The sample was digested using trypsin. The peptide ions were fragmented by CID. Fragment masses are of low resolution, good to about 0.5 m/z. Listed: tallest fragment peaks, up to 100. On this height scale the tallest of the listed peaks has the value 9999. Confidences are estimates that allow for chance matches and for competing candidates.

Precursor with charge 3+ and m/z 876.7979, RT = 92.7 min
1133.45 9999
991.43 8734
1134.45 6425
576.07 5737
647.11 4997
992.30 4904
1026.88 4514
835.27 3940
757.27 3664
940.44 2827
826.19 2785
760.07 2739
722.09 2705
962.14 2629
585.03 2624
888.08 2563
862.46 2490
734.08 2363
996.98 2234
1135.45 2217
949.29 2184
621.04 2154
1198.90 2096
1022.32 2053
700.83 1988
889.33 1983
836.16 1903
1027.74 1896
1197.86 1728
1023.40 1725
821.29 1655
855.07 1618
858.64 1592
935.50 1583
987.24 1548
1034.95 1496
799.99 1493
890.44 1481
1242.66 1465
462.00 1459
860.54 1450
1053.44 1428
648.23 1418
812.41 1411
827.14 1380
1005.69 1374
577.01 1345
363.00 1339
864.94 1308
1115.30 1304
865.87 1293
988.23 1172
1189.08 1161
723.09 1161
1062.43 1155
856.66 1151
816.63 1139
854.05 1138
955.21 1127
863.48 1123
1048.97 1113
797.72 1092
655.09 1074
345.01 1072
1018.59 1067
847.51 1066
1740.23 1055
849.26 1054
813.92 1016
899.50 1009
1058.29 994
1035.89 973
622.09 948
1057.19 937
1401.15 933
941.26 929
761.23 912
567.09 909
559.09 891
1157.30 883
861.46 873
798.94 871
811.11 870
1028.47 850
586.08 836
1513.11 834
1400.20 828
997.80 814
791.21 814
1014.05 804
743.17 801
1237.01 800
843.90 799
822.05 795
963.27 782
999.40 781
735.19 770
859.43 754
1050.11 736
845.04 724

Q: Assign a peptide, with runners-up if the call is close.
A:
1) VLLDGSPESPLEYIQVQIANVESK	0.99

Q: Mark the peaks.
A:
y3	363.00
y4	462.00
y5	576.07
y6	647.11
y9	987.24
y10	1115.30
y18^2	1022.32
b6	585.03
b8	811.11
b13^2	700.83
b14^2	757.27
b15^2	821.29
b18^2	991.43
b19^2	1026.88
b21^2	1133.45
b22^2	1197.86
y7-NH3	743.17
b6-H2O	567.09
y5 iso1	577.01
b6 iso1	586.08
y6 iso1	648.23
y9 iso1	988.23

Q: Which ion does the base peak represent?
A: What appears at m/z 1133.45 is b21^2, namely the first 21 residues (VLLDGSPESPLEYIQVQIANV), charge 2+.

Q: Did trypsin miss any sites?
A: No site was missed.